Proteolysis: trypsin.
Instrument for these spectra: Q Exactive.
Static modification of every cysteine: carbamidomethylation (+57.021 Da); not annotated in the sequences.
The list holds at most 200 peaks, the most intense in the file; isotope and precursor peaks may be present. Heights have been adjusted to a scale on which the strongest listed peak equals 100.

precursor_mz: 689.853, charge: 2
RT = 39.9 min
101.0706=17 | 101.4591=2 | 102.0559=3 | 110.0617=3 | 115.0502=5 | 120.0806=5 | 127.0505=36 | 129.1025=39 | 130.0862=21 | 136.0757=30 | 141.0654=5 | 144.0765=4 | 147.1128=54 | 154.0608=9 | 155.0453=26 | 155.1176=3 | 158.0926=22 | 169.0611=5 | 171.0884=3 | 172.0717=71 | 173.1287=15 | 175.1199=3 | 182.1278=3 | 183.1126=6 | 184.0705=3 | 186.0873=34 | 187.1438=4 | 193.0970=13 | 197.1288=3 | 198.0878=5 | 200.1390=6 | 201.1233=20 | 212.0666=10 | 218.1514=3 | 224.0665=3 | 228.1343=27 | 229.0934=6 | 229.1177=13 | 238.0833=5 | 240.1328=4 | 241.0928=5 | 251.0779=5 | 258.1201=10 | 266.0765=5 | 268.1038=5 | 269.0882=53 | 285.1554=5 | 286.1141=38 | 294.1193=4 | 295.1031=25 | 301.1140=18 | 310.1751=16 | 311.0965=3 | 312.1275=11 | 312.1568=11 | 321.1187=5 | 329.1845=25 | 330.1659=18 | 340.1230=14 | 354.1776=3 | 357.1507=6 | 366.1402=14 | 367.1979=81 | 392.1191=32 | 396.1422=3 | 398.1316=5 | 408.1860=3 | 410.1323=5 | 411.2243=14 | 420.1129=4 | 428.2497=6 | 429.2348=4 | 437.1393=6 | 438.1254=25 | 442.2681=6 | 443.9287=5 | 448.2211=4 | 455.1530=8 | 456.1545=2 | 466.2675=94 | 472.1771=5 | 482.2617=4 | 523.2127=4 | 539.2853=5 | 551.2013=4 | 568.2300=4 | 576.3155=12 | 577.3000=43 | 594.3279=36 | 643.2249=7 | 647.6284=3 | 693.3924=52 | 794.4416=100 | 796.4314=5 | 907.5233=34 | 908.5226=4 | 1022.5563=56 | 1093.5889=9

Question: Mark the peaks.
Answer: 101.0706 Imm-Q, 129.1025 y1-H2O+, 130.0862 y1-NH3+, 136.0757 Imm-Y, 144.0765 a2+, 147.1128 y1+, 154.0608 b2-H2O+, 155.0453 b2-NH3+, 158.0926 int(NA-CO), 172.0717 b2+, 173.1287 int(TV-CO), 183.1126 int(TV-H2O), 186.0873 int(NA), 200.1390 int(VQ-CO), 201.1233 int(TV), 228.1343 int(VQ), 229.0934 int(NN), 229.1177 int(DI), 258.1201 a3+, 268.1038 b3-H2O+, 269.0882 b3-NH3+, 285.1554 int(QVG), 286.1141 b3+, 301.1140 int(NAD), 310.1751 y2+, 312.1568 int(DIT-H2O), 329.1845 int(TVQ), 330.1659 int(DIT), 340.1230 b4-NH3+, 357.1507 b4+, 367.1979 y3+, 428.2497 int(TVQV), 429.2348 int(DITV), 442.2681 int(ITVQ), 448.2211 int(QVGY), 455.1530 b5-NH3+, 456.1545 b5-NH3+ M+1, 466.2675 y4+, 472.1771 b5+, 568.2300 b6-NH3+, 577.3000 y5-NH3+, 594.3279 y5+, 693.3924 y6+, 794.4416 y7+, 907.5233 y8+, 908.5226 y8+ M+1, 1022.5563 y9+, 1093.5889 y10+

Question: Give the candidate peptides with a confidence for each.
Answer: GNNADITVQVGYK (confidence 99%)

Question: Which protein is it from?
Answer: Urocanate reductase (FUT82_06015, A0AAE6ISU1, Treponema phagedenis), residues 35 to 47; number of other genes with the same peptide: 1.

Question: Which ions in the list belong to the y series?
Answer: y1, y2, y3, y4, y5, y6, y7, y8, y9 and y10.

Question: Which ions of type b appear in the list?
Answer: b2, b3, b4 and b5.

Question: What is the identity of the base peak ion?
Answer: m/z 794.4416 = y7+; the last 7 residues (TVQVGYK), charge 1+.